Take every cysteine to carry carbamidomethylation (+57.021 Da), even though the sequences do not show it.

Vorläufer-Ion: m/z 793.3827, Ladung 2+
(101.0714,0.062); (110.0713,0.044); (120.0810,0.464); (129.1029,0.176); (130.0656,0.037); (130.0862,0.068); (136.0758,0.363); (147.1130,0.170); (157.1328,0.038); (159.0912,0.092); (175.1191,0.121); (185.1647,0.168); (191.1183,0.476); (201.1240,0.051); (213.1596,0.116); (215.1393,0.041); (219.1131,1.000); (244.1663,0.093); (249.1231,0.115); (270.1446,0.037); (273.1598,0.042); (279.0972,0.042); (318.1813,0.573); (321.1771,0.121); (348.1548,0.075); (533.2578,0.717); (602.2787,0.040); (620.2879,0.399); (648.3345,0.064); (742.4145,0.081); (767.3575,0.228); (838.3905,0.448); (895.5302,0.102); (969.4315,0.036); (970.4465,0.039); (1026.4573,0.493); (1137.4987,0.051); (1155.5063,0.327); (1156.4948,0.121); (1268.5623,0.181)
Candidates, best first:
1) AFVIEGMAFSPDSSK [very high, 99%]
Modifications: none | Molecular formula: C71H108N16O23S | Theoretical neutral mass: 1584.7494 Da | Explained intensity: 77% | Cleavages seen: 11 of 14 | Source protein: IFT80/172/WDR35 TPR domain-containing protein (Tb10.70.6920, Q38CC3) | Residues: 65-79 | Taxon: Trypanosoma brucei | Observed mass: 1584.751 Da | Residues the ladder does not order: A1-F2, P11-D12
Annotation: 147.1130 (y1), 321.1771 (y3), 533.2578 (y5), 620.2879 (y6), 767.3575 (y7), 838.3905 (y8), 969.4315 (y9), 1026.4573 (y10), 1155.5063 (y11), 219.1131 (b2), 318.1813 (b3), 129.1029 (y1-18), 130.0862 (y1-17), 602.2787 (y6-18), 1137.4987 (y11-18), 191.1183 (a2), 185.1647 (int(VI-28)), 213.1596 (int(VI)), 120.0810 (immonium F)

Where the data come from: The sample is from Trypanosoma brucei. Experimental condition: material: cells; time: bloodstream form. The digest was prepared with trypsin. The instrument in this experiment was Q Exactive. Note that fragments of known charge are reported as if singly charged.